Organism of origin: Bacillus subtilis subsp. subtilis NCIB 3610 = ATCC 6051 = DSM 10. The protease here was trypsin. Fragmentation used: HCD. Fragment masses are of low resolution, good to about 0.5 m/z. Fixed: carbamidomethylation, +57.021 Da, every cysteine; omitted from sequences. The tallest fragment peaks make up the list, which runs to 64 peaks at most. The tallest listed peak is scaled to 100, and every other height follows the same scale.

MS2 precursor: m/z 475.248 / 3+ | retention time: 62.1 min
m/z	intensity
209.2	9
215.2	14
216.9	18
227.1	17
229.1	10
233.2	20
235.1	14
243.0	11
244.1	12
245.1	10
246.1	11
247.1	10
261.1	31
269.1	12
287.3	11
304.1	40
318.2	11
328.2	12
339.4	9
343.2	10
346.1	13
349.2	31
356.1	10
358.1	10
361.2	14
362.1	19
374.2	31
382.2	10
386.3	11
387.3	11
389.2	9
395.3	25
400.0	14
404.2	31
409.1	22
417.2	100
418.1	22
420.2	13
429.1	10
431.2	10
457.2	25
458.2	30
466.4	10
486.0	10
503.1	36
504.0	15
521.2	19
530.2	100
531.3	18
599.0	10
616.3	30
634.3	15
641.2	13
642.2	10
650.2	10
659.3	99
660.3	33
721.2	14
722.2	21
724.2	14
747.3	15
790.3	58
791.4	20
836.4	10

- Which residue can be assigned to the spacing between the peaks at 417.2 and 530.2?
  That is a gap of 113.0, so it matches leucine or isoleucine (L/I) (residue mass 113.1).

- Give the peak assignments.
  304.1: y2
349.2: b3
374.2: b7-H2O++
417.2: y3
418.1: y3 13C
420.2: b4
503.1: y8++ or b5-H2O
521.2: b5
530.2: y4
531.3: y4 13C
616.3: b11-H2O++ or b6-H2O
634.3: b6
659.3: y5
660.3: y5 13C
790.3: y6
791.4: y6 13C

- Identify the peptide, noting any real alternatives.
  NAYATIMELLER - 0.99

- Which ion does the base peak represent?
  Ion y3 is the peak at m/z 417.2: the last 3 residues (LER), charge 1+.